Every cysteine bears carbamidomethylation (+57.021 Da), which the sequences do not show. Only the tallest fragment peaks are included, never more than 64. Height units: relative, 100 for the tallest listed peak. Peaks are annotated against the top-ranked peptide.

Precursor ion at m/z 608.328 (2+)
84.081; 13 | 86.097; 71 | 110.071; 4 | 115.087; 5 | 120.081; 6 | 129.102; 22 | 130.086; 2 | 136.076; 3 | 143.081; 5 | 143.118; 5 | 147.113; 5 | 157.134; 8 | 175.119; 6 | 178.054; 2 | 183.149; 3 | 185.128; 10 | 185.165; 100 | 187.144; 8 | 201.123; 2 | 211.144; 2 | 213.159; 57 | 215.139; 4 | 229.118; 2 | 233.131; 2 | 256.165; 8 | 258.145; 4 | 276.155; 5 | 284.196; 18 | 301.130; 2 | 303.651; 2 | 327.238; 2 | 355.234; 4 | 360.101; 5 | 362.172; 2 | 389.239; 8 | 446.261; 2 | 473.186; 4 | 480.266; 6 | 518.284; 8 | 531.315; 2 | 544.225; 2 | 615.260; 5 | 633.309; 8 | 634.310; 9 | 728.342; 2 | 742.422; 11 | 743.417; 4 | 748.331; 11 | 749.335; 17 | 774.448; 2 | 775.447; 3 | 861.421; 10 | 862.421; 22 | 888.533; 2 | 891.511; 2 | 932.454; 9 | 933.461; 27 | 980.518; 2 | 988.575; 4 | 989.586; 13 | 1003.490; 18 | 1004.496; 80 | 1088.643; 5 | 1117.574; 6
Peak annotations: y1 +K = 147.113 | y2 +E = 276.155 | y3 +L = 389.239 | y4 +E = 518.284 | y5 +D = 633.309 | y6 +D = 748.331 | y7 +L = 861.421 | y8 +A = 932.454 | y9 +A = 1003.490 | b2 +VL = 213.159 | b3 +A = 284.196 | b4 +A = 355.234 | y1-H2O = 129.102 | y1-NH3 = 130.086 | y2-H2O = 258.145 | a2 = 185.165 | a4 = 327.238 | internal AA-CO = 115.087 | internal AA = 143.081 | internal LA-CO = 157.134 | internal LA = 185.128 | internal LD-CO = 201.123 | internal LD = 229.118 | internal LAA = 256.165 | internal DDE = 360.101 | internal LDDE = 473.186 | K-NH3 immonium = 84.081 | L/I immonium = 86.097
Call: VLAALDDELEK (prob. 0.99)
PTMs: none | Elemental formula: C53H90N12O20 | Monoisotopic mass: 1214.6394 Da | Backbone bonds with an ion: 9 of 10 | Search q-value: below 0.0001 | From protein: Peptidase M16 (RAM_05840, A0A9R0U6M0) | Measured neutral mass: 1214.641 Da

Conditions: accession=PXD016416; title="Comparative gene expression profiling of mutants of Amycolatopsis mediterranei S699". organism=Amycolatopsis mediterranei S699. The sample: material: cells. Enzymatic digestion was performed using trypsin. Data acquired on Q Exactive.